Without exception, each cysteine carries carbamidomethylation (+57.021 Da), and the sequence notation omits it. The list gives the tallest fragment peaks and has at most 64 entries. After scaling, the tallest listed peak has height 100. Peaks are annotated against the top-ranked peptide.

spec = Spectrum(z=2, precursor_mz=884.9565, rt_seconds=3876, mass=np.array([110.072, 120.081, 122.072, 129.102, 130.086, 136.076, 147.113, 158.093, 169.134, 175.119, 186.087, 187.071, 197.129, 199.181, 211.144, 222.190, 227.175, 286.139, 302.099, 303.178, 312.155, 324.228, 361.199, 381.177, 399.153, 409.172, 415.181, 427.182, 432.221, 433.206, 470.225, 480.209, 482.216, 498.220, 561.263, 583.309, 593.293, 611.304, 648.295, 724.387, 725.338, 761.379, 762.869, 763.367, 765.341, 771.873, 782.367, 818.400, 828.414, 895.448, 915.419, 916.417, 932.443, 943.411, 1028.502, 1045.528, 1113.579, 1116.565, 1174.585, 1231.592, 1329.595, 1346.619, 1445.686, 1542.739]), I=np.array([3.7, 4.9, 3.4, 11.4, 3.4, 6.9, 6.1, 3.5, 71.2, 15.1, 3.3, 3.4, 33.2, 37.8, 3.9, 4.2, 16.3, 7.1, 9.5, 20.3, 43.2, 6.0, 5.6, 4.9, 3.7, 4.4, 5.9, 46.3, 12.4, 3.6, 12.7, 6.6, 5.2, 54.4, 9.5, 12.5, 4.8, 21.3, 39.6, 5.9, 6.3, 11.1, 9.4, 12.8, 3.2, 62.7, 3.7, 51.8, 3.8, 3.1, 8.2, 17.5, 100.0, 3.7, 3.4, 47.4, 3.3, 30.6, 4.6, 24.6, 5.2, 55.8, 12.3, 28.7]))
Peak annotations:
y8+: 932.443
int PV-CO: 169.134
y14++: 771.873
y12+: 1346.619
int PVDDA: 498.220
y7+: 818.400
y9+: 1045.528
int PVDD: 427.182
int PVD: 312.155
y5+: 648.295
a2+: 199.181
int PV: 197.129
y10+: 1116.565
y14+: 1542.739
y11+: 1231.592
int PVDDAI: 611.304
y2+: 303.178
b2+: 227.175
y1+: 175.119
y14-NH3++: 763.367
y3+: 432.221
y13+: 1445.686
y6+: 761.379
y4+: 561.263
int DDA: 302.099
y14-H2O++: 762.869
y8-NH3+: 915.419
b3+: 324.228
b7+: 724.387
int DDAI: 415.181
y12-NH3+: 1329.595
int LP: 211.144
y15++: 828.414
y1-NH3+: 158.093
int DA: 187.071
y9-NH3+: 1028.502
Best match: LLPVDDAINGLSEEQR
Match confidence: 99%
Other possibilities: none found
Molecular formula: C75H125N21O28
Theoretical neutral mass: 1767.9003 Da
Error: -1.0 ppm
Bonds covered: 15 of 15
Protein match: Isovaleryl-CoA dehydrogenase, mitochondrial (IVD, P26440)
Location: 35-50
Species: Homo sapiens
Measured neutral mass: 1767.898 Da
Residues whose order the peaks leave open: none

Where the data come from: The material is from Homo sapiens. Experimental condition: material: kidney tissue; method: LC-MS/MS, Q Exactive HF. Tandem mass spectra were obtained by HCD.